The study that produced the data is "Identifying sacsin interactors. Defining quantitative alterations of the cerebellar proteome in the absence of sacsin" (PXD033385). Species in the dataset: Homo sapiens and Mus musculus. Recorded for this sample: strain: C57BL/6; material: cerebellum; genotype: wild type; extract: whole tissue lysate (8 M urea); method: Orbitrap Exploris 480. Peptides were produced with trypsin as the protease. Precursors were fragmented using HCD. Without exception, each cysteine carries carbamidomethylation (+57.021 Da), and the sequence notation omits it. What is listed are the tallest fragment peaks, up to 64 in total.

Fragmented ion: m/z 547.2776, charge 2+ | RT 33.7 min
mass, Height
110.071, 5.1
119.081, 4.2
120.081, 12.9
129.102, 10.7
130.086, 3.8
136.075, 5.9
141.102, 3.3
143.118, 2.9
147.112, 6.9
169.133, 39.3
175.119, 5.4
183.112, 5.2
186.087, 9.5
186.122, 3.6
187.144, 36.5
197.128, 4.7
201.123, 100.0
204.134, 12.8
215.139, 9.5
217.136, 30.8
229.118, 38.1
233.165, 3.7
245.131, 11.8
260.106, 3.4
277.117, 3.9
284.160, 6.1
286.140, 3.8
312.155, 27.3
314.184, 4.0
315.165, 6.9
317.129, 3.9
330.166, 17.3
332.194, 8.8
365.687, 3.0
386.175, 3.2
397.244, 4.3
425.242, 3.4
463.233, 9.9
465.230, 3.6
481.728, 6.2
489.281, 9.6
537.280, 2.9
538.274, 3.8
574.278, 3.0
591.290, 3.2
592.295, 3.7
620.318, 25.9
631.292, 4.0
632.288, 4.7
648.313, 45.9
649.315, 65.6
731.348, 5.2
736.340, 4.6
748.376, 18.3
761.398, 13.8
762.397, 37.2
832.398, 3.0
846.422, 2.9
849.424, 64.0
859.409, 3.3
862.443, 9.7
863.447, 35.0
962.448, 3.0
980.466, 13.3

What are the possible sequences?
LMTQMNSRL
Estimated confidence: 99%
Competing matches: none close

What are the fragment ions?
489.28,y4
620.32,y5
748.38,y6
849.42,y7
980.47,y8
245.13,b2
962.45,b8
481.73,b8 2+
731.35,y6-NH3
365.69,y6-H2O 2+
832.40,y7-NH3
217.14,a2
538.27,precursor-H2O 2+

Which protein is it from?
Hydroxysteroid dehydrogenase-like protein 2 (Hsdl2, Q2TPA8, Mus musculus), residues 482 to 490.